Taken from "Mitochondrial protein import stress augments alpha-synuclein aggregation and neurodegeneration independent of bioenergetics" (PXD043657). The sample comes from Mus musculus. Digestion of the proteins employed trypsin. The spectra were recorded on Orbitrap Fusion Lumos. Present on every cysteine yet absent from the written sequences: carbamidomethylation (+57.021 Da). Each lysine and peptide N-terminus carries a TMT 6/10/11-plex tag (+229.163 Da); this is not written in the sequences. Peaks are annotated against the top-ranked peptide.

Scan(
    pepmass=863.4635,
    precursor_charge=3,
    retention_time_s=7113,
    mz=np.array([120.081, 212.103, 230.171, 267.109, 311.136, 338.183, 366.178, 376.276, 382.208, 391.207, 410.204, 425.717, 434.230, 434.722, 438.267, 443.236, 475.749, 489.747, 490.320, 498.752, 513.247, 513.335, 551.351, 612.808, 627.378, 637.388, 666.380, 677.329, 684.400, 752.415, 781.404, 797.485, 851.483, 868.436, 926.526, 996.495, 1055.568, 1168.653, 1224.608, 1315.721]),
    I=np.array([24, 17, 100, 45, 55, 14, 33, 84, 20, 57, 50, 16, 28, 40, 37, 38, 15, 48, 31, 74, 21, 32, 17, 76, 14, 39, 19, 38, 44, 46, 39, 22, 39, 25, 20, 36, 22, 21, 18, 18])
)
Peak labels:
| m/z | ion |
|---|---|
| 376.28 | y1 |
| 490.32 | y2 |
| 637.39 | y3 |
| 752.42 | y4 |
| 851.48 | y5 |
| 438.27 | b2 |
| 551.35 | b3 |
| 666.38 | b4 |
| 781.40 | b5 |
| 391.21 | b5^2 |
| 868.44 | b6 |
| 434.72 | b6^2 |
| 996.50 | b7 |
| 498.75 | b7^2 |
| 1224.61 | b9 |
| 612.81 | b9^2 |
| 677.33 | b10^2 |
| 425.72 | b6-18^2 |
| 489.75 | b7-18^2 |
| 366.18 | internal HID |
| 120.08 | immonium F |
| 230.17 | cleaved tag |
First choice: AHIDDSQIDELASIVDFNK - 0.99
Calculated monoisotopic mass: 2587.3535 Da | Intensity explained: 65% | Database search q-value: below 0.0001 | Precursor neutral mass: 2587.369 Da | Order not fixed by the main ion series: A1-H2, I8-D9, L11-I14